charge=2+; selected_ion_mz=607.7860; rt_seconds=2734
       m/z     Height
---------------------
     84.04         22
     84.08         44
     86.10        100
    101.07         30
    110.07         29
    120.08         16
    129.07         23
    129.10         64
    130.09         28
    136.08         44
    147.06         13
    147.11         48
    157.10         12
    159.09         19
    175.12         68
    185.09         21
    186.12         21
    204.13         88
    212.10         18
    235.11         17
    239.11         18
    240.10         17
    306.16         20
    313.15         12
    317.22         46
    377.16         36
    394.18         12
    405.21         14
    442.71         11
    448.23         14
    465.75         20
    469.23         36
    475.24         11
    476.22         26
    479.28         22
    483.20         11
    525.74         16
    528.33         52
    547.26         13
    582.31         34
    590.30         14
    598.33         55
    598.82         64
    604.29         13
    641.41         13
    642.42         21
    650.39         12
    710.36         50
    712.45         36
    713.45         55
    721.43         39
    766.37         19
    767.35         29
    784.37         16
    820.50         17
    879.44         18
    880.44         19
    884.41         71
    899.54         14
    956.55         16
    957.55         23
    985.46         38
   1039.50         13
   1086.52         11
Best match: GATTC[+71.0371]QLYMR
Certainty: 0.90
Modifications: propionamide on C5
Share of listed intensity explained: 33%
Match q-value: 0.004
Protein: Fumarate reductase, iron-sulfur protein (frdB, D8DXM5)
Location: 85-94
Protein's organism: Segatella baroniae
Identified fragments:
84.04	imm(Q-NH3)
86.10	imm(L/I)
101.07	a2
129.07	b2
136.08	imm(Y)
175.12	y1
212.10	b3-H2O
306.16	y2
313.15	b4-H2O
405.21	QLY internal
442.71	y6 2+
469.23	y3
582.31	y4
710.36	y5
884.41	y6
985.46	y7
1086.52	y8

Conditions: Species sampled: Segatella baroniae B14. The sample: strain: B14; material: cells; medium: M2-B. Digestion was done with trypsin. Tandem mass spectra were obtained on Q Exactive HF by means of HCD fragmentation.